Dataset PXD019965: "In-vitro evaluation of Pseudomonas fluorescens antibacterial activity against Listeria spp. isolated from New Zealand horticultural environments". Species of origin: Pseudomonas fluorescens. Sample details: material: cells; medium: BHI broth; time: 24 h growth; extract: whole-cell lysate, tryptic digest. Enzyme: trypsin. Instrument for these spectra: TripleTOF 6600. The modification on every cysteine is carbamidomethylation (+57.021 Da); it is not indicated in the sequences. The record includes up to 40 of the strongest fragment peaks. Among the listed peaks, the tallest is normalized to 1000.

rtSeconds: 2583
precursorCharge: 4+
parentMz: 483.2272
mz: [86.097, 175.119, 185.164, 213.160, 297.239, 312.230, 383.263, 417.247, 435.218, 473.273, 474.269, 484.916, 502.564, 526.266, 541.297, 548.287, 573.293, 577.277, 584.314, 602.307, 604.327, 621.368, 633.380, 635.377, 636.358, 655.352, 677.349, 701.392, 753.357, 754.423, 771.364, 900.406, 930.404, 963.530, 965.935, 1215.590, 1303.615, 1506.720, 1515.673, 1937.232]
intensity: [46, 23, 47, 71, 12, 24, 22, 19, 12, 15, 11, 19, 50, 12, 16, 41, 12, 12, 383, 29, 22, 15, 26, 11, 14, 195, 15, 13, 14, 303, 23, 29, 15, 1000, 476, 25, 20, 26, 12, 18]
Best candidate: [Gln->pyro-Glu]-QAEIAMHDKNYDEARR (uncertain, 45%); else [Gln->pyro-Glu]-QAELAMHDKNYDEARR (uncertain, 45%)
Measured neutral mass: 1928.880 Da
Fragment annotation (first sequence): y12+++ at 502.564; immonium L/I at 86.097; y1+ at 175.119; y10+ at 1303.615; y12++ at 753.357; y8++ at 526.266; y10+++ at 435.218
Probable co-eluting peptide: VRGEVDDEMIER [z=3] - y3+ at 417.247; y4+ at 548.287; b7+ at 771.364; b8+ at 900.406